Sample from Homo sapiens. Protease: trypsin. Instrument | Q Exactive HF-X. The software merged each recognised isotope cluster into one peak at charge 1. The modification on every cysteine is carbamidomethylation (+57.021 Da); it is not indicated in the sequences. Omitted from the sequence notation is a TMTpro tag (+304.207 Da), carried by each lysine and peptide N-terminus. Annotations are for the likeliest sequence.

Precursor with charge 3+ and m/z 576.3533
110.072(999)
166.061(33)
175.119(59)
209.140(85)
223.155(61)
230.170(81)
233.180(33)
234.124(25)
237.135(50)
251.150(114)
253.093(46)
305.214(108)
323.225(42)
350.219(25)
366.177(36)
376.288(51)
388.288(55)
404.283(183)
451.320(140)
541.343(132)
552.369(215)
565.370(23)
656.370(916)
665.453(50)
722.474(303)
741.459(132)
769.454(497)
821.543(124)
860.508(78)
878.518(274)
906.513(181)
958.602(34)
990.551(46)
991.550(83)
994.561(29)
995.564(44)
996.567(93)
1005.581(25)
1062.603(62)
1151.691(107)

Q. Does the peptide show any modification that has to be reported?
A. Nope.

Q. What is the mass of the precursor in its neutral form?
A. By the relation M = (m/z − 1.00728) × 3, M is 1726.038 Da.

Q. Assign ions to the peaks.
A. [(451.320, "y1 +K"), (552.369, "y2 +T"), (665.453, "y3 +I"), (722.474, "y4 +G"), (821.543, "y5 +V"), (958.602, "y6 +H"), (404.283, "b1 +V"), (541.343, "b2 +H"), (656.370, "b3 +D"), (769.454, "b4 +L"), (906.513, "b5 +H"), (1005.581, "b6 +V"), (1062.603, "b7 +G"), (376.288, "a1"), (741.459, "a4"), (878.518, "a5"), (209.140, "int(HV-CO)"), (223.155, "int(LH-CO)"), (237.135, "int(HV)"), (251.150, "int(LH)"), (253.093, "int(HD)"), (350.219, "int(LHV)"), (366.177, "int(HDL)"), (110.072, "imm. H"), (305.214, "tag ion")]

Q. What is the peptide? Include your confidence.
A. {"VHDLHVGITK": "99%"}

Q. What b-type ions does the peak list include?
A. b1, b2, b3, b4, b5, b6 and b7.